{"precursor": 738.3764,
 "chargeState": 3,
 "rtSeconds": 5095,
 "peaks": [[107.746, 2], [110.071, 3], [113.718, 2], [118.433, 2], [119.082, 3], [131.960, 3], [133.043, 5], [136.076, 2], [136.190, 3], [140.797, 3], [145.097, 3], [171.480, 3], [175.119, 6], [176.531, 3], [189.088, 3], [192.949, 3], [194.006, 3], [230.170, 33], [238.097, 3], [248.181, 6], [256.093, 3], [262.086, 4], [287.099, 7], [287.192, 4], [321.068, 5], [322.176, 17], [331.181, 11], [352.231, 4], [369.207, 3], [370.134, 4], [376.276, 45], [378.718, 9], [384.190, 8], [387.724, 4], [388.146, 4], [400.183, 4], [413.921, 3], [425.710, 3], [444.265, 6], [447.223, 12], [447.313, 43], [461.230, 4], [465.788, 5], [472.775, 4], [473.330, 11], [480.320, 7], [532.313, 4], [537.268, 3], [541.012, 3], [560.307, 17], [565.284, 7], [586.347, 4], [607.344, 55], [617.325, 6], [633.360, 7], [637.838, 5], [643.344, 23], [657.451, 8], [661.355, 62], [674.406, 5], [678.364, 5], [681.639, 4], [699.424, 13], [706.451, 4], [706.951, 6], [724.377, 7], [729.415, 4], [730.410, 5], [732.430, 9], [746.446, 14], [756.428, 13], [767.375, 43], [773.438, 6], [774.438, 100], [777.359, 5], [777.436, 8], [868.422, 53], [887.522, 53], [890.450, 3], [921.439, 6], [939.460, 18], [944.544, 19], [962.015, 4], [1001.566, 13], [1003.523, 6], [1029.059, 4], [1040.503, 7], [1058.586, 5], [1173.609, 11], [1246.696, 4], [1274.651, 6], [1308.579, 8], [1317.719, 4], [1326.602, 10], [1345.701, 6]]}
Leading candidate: [TMT6plex]-GC[Carbamidomethyl]ITIIGGGDTATC[Carbamidomethyl]C[Carbamidomethyl]AK[TMT6plex] 0.99
Mods: a TMT 6/10/11-plex tag on the N-terminus, carbamidomethylation on C2, carbamidomethylation on C14, carbamidomethylation on C15 and a TMT 6/10/11-plex tag on K17
Chemical formula: C85[13C]8H159N23[15N]2O30S3
Precursor error: +0.8 ppm
Cleavages seen: 16 of 16
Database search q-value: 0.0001
Neutral mass: 2212.107 Da
Fragment ions: 133.043 (C(cam) immonium) | 230.170 (whole tag) | 262.086 (internal-TC[Carbamidomethyl]) | 287.099 (internal-GGGD) | 287.192 (b1) | 321.068 (internal-C[Carbamidomethyl]C[Carbamidomethyl]) | 376.276 (y1) | 384.190 (y4^2) | 425.710 (y5-H2O^2) | 447.223 (b2) | 447.313 (y2) | 461.230 (y6-H2O^2) | 532.313 (a3) | 560.307 (b3) | 607.344 (y3) | 633.360 (a4) | 643.344 (b4-H2O) | 661.355 (b4) | 746.446 (a5) | 756.428 (b5-H2O) | 767.375 (y4) | 774.438 (b5) | 868.422 (y5) | 887.522 (b6) | 939.460 (y6) | 944.544 (b7) | 1001.566 (b8) | 1040.503 (y7) | 1058.586 (b9) | 1173.609 (b10) | 1274.651 (b11) | 1308.579 (y11-H2O) | 1326.602 (y11) | 1345.701 (b12)

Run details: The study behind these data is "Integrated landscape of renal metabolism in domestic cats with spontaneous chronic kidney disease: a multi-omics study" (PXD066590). The biological source of the sample is Felis catus. The study profiles metabolic reprogramming in the kidneys of domestic cats with spontaneous chronic kidney disease, comparing healthy controls, early-stage (IRIS 1/2) and late-stage (IRIS 3/4) CKD. Renal cortex and medulla proteomes were measured with TMT 6-plex multiplexing, with pooled reference channels in every set, alongside serum metabolomics and tissue RNA-seq. Peptides were generated by digestion with trypsin. Data acquired on Orbitrap Fusion Lumos.